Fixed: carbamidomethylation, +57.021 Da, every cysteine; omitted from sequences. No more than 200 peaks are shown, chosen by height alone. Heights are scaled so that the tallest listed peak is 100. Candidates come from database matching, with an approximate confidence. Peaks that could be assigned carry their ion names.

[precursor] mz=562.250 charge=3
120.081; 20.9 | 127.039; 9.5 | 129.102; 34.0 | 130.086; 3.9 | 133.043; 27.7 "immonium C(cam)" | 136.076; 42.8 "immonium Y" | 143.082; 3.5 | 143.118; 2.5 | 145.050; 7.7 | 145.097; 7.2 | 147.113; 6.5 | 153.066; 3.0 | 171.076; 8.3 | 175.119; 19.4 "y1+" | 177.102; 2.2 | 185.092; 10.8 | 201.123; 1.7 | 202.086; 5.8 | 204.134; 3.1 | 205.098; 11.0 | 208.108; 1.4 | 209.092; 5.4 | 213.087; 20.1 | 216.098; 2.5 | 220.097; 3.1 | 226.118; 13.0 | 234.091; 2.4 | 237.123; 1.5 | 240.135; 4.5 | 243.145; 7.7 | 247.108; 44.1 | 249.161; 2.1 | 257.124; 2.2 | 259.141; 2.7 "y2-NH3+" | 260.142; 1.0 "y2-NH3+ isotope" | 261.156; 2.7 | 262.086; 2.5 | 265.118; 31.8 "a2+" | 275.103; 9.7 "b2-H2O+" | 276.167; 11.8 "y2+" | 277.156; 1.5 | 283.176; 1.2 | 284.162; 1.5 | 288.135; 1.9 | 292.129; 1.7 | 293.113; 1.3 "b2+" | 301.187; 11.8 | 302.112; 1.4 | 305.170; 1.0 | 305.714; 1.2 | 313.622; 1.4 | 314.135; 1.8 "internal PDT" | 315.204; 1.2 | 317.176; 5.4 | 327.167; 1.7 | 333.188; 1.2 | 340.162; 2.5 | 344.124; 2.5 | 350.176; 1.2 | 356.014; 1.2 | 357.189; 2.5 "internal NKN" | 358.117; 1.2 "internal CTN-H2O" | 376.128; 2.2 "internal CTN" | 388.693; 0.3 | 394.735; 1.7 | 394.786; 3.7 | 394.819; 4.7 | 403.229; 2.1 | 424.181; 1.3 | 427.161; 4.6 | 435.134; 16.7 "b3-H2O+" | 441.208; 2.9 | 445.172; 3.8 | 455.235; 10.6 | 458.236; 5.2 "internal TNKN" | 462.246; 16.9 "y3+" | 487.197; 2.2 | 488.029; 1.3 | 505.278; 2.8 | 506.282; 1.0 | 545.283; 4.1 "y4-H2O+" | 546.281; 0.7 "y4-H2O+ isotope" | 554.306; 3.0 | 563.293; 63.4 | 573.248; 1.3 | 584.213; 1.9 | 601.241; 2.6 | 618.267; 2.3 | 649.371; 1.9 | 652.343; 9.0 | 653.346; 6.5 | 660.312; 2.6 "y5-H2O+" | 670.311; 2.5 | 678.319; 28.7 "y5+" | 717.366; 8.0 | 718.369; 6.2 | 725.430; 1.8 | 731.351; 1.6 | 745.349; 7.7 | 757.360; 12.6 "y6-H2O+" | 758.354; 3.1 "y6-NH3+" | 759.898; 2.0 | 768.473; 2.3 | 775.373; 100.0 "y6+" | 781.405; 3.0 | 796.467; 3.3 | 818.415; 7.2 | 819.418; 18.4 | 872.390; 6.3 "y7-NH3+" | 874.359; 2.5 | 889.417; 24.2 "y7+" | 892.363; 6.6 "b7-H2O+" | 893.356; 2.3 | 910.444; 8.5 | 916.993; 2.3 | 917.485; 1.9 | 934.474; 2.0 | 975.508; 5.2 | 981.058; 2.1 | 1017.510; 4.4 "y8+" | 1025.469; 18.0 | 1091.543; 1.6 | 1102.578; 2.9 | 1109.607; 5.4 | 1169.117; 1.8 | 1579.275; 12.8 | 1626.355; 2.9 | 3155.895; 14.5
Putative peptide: EYCTNKNPDTWTR (prob. 99%)
Chemical formula: C71H105N21O25S; Monoisotopic mass: 1683.7311 Da; Bonds covered: 8 of 12; Protein match: Glucose-6-phosphate 1-dehydrogenase (A0A5K4F9P4); Residues: 151-163; Protein's organism: Schistosoma mansoni; Observed mass: 1683.728 Da; Stretches of unproven order: E1-Y2, C3-N5, D9-T10

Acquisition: Organism(s): Schistosoma mansoni. Experimental condition: material: esophageal fragment; time: adult, 45 days after mouse infection. Peptides were produced with trypsin as the protease.